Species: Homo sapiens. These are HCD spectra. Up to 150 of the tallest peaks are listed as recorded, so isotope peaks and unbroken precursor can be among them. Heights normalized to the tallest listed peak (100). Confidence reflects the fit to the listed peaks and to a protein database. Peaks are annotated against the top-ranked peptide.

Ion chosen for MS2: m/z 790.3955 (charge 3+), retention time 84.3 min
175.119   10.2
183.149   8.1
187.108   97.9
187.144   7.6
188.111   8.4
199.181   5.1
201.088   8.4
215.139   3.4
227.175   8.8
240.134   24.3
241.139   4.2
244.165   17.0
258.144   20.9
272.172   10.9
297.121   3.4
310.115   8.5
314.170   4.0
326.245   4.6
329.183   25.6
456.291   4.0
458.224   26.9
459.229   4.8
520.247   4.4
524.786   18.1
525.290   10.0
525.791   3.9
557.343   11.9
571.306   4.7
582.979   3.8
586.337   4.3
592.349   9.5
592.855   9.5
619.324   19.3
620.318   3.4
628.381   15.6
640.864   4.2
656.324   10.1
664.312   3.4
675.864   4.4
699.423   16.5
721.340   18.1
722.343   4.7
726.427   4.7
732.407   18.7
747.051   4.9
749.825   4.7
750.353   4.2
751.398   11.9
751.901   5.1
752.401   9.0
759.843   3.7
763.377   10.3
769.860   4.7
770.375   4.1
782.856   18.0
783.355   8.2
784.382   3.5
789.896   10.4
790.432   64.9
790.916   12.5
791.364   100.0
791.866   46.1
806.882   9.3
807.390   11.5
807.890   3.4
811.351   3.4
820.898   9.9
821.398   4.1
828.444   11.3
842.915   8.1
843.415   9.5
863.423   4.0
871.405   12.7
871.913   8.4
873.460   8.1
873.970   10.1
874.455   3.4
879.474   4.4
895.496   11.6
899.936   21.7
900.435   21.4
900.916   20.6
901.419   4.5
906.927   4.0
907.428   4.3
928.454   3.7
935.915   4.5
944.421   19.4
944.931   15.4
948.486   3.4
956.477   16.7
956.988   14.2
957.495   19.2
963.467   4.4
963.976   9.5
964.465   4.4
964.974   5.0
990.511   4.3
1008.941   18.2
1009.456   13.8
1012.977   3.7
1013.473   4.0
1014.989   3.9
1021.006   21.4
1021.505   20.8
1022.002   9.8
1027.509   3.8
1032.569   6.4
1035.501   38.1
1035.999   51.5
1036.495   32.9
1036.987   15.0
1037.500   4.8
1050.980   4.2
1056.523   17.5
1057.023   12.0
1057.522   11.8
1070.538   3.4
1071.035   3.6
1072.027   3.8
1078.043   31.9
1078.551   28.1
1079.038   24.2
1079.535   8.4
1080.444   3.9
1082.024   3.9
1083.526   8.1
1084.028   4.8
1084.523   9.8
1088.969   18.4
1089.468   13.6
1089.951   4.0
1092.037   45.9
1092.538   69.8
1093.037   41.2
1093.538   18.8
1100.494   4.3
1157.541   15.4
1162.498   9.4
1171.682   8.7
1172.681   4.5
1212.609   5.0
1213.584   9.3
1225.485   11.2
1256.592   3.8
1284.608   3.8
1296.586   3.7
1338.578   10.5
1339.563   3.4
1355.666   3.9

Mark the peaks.
y(2): 187.108
y(4): 456.291
y(5): 557.343
y(6): 628.381
y(7): 699.423
y(8): 828.444
y(9): 957.495
y(15) 2+: 807.390
y(16) 2+: 842.915
y(17) 2+: 899.936
y(18) 2+: 956.477
y(19) 2+: 1021.006
y(20) 2+: 1056.523
b(2): 258.144
b(3): 329.183
b(4): 458.224
b(5): 571.306
b(11): 1212.609
b(16) 2+: 871.405
b(17) 2+: 906.927
b(19) 2+: 1035.501
b(20) 2+: 1092.037
b(2)-H2O: 240.134
b(20)-NH3 2+: 1083.526
precursor-H2O 3+: 784.382
internal-AE: 201.088
internal-LAE: 314.170
y(2) isotope: 188.111
b(2)-H2O isotope: 241.139
b(4) isotope: 459.229
y(15) 2+ isotope: 807.890
y(16) 2+ isotope: 843.415
b(16) 2+ isotope: 871.913
y(17) 2+ isotope: 900.435
b(17) 2+ isotope: 907.428
y(19) 2+ isotope: 1021.505
y(19) 2+ 2nd isotope: 1022.002
b(19) 2+ isotope: 1035.999
b(19) 2+ 2nd isotope: 1036.495
b(19) 2+ 3rd isotope: 1036.987
y(20) 2+ isotope: 1057.023
y(20) 2+ 2nd isotope: 1057.522
b(20)-NH3 2+ isotope: 1084.028
b(20)-NH3 2+ 2nd isotope: 1084.523
b(20) 2+ isotope: 1092.538
b(20) 2+ 2nd isotope: 1093.037
b(20) 2+ 3rd isotope: 1093.538

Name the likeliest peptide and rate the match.
(+43.01)-TLAEINANRADAEEEAATRIPA
ID confidence: 99%
Also possible: none